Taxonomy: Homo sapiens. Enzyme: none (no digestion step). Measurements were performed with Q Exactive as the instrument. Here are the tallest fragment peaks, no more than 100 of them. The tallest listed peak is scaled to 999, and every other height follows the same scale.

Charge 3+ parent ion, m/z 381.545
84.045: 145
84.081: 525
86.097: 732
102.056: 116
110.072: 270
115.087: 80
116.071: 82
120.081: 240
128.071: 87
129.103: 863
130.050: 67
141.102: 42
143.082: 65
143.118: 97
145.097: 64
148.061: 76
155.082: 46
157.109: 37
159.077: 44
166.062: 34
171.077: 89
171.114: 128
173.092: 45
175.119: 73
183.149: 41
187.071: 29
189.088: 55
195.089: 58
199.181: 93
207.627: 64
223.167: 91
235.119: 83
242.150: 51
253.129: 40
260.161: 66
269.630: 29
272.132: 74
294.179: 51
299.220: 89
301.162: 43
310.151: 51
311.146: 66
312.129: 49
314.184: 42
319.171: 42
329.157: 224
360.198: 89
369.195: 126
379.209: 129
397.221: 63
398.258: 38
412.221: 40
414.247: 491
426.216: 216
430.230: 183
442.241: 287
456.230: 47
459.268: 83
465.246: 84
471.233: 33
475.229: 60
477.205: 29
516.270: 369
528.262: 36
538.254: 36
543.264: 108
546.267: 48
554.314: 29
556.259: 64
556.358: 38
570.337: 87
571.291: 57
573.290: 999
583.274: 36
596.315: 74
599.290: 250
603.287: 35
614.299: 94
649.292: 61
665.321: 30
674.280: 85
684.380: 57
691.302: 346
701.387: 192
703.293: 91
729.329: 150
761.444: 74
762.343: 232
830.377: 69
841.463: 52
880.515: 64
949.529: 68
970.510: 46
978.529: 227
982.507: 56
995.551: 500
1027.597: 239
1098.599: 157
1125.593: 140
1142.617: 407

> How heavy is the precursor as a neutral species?
Evaluating 3 × (m/z − 1.00728) gives 1141.613 Da.

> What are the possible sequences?
#1 DRGIKGHRGF 99%

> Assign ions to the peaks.
379.209: y3
516.270: y4
573.290: y5
701.387: y6
1027.597: y9
272.132: b2
329.157: b3
442.241: b4
570.337: b5
314.184: b6 2+
556.259: y5-NH3
311.146: b3-H2O
312.129: b3-NH3
301.162: a3
414.247: a4
1142.617: precursor
84.081: immonium K-NH3
86.097: immonium L/I
110.072: immonium H
120.081: immonium F